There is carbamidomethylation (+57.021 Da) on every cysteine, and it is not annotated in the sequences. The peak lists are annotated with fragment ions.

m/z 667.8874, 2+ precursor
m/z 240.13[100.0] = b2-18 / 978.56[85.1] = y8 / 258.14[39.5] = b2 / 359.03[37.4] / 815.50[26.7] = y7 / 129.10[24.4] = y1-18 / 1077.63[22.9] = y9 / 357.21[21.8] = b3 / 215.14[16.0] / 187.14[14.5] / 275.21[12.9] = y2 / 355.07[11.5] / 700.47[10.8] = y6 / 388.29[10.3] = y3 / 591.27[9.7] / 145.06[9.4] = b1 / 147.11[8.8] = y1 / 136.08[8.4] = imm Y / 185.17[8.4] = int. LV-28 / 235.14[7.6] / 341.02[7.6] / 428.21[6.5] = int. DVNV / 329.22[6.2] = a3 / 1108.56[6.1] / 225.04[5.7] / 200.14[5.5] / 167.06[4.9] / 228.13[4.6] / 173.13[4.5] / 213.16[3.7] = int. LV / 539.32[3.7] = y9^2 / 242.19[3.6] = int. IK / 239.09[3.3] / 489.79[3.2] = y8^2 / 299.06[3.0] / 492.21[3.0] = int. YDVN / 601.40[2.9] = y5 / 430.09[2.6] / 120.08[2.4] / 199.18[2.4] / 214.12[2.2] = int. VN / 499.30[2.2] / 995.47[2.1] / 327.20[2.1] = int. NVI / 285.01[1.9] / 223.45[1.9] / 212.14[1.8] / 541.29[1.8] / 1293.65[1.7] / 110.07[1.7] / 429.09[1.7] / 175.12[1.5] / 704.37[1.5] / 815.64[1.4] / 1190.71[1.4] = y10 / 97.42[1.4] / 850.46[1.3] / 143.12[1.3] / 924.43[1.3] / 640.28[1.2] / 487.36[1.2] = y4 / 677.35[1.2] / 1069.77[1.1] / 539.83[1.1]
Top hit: (+43.01)-TLVYDVNVIKK (prob. 90%)
Elemental formula: C61H103N15O18; Precursor error: -0.2 ppm; Protein: Peptidyl-prolyl cis-trans isomerase (NVIE_012080, A0A060HPH9); Position in protein: 132-142; Order taken from the database: none

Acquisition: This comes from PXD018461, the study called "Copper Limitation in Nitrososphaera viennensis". This one is from Nitrososphaera viennensis EN76. Sample conditions: strain: EN76; material: cells; treatment: copper limitation (TETA chelator); time: 13 days; extract: TRIzol protein extract. The digest was prepared with trypsin. MS/MS acquired on Q Exactive Plus. Note that fragments of known charge are reported as if singly charged.